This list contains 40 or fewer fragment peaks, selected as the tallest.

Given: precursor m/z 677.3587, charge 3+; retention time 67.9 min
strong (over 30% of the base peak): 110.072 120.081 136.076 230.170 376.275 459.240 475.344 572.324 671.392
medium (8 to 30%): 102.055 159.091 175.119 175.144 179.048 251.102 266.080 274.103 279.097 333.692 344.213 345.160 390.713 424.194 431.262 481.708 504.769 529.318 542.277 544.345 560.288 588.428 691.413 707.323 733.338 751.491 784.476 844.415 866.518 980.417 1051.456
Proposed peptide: [TMT6plex]-GGN[Deamidated]TM[Oxidation]TGDAIDYLVK[TMT6plex] - 90%
Modifications: a TMT 6/10/11-plex tag on the N-terminus, deamidation on N3, oxidation on M5 and a TMT 6/10/11-plex tag on K15
Formula: C82[13C]8H146N18[15N]2O30S
Intensity explained: 56%
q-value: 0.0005
Taxon: Homo sapiens
Annotation: 136.076 immonium Y, 230.170 tag ion, 251.102 internal-DY-CO, 274.103 internal-GN[Deamidated]T, 279.097 internal-DY, 344.213 b2, 376.275 y1, 459.240 b3, 475.344 y2, 542.277 b4-H2O, 560.288 b4, 588.428 y3, 707.323 b5, 751.491 y4, 866.518 y5, 980.417 b8, 1051.456 b9

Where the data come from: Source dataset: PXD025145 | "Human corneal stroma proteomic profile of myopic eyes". The sample analysed here came from Homo sapiens. Experimental condition: run type: fraction series; material: corneal stroma tissue (surgical lenticule); clinical group: myopia; tmt channels: low myopia (3 pools) and high myopia (3 pools); fraction: fraction 5. Proteins were cut into peptides with trypsin. Recorded with HCD fragmentation (instrument: Q Exactive).